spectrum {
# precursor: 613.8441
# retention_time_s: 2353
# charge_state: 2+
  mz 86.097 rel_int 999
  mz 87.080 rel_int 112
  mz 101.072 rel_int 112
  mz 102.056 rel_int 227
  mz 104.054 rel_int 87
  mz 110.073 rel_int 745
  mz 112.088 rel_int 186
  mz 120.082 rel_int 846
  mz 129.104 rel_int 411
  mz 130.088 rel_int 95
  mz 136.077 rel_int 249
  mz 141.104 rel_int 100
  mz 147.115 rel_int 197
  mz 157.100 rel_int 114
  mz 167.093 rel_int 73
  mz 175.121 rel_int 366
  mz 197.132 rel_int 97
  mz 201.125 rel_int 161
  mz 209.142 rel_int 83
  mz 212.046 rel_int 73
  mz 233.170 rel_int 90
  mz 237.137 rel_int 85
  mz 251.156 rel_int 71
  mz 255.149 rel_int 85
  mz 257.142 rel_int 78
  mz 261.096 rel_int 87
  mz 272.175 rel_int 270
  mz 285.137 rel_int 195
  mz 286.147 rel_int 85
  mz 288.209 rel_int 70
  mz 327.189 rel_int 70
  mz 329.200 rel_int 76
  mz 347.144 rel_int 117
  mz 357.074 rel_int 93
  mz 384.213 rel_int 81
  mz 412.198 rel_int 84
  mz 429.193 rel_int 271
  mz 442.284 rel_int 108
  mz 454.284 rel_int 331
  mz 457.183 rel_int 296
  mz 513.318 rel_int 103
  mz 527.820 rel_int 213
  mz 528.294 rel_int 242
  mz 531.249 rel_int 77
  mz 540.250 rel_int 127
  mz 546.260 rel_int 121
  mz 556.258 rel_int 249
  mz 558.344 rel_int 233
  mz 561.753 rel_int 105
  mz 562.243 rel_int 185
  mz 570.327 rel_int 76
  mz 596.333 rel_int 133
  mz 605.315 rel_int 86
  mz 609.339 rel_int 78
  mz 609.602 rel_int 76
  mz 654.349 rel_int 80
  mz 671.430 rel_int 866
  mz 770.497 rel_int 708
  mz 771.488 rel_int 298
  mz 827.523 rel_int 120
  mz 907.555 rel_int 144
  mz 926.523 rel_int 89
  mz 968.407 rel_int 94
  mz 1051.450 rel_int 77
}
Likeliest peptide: GDFHVINGVLR [confident]
PTMs: none
Calculated mass: 1225.6568 Da
Precursor error: +13.8 ppm
Matched intensity: 60%
Cleavages seen: 7 of 10
Species: Homo sapiens
Observed mass: 1225.674 Da
Order not shown by the fragments: G1-D2, N7-V9
Matched peaks:
y1 +R: 175.121
y2 +L: 288.209
y5 +NGV: 558.344
y6 +I: 671.430
y7 +V: 770.497
y8 +H: 907.555
y8²⁺: 454.284
y9²⁺ +F: 527.820
b4: 457.183
b5 +V: 556.258
b8-NH3²⁺: 412.198
a4: 429.193
internal GV-CO: 129.104
internal GV: 157.100
internal HV-CO: 209.142
internal HV: 237.137
internal FH-CO: 257.142
internal FH: 285.137
Imm-L/I: 86.097
Imm-H: 110.073
Imm-R-NH3: 112.088
Imm-F: 120.082

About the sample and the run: Material from Homo sapiens was analysed. Cleavage enzyme: trypsin. The instrument in this experiment was Q Exactive; ions were fragmented by HCD.